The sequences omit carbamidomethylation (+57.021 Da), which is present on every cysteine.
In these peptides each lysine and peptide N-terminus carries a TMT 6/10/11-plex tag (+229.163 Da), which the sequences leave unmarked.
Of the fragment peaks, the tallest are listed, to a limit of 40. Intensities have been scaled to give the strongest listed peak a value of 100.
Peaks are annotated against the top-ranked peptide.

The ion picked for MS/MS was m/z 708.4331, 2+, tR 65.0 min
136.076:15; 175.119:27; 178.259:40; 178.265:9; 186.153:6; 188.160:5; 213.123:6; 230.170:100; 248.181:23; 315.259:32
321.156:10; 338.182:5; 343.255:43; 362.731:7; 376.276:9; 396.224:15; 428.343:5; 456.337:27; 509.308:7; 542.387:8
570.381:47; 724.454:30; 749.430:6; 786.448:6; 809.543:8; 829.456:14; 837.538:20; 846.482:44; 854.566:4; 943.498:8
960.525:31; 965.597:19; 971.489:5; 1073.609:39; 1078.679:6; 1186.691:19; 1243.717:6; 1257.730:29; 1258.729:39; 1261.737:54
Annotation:
230.170,intact tag
570.381,b3
846.482,y7
343.255,b1
1073.609,y9
315.259,a1
960.525,y8
724.454,b5
175.119,y1
456.337,b2
837.538,b6
965.597,b7
396.224,int PGLQ
136.076,imm Y
829.456,y7-NH3
321.156,y2-NH3
809.543,a6
943.498,y8-NH3
542.387,a3
509.308,int PGLQL
1078.679,b8
749.430,y6
338.182,y2
428.343,a2
Peptide call: LLNPGLQLYR (99%)
Modified residues: only the fixed ones; Formula: C63[13C]4H111N16[15N]O16; Precursor mass error: +1.2 ppm; Intensity explained: 68%; Backbone bonds with an ion: 9 of 9; Order not fixed by the main ion series: none

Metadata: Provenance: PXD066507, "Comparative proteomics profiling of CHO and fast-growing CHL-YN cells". The sample was sourced from Cricetulus griseus. Conditions of this sample: tmt channels: CHO-K1-IgG cells, CHL-YN-IgG cells, lung tissue (triplicates); fraction: 23. The proteins had been digested by trypsin. Tandem mass spectra were obtained on Orbitrap Fusion Lumos by means of HCD fragmentation.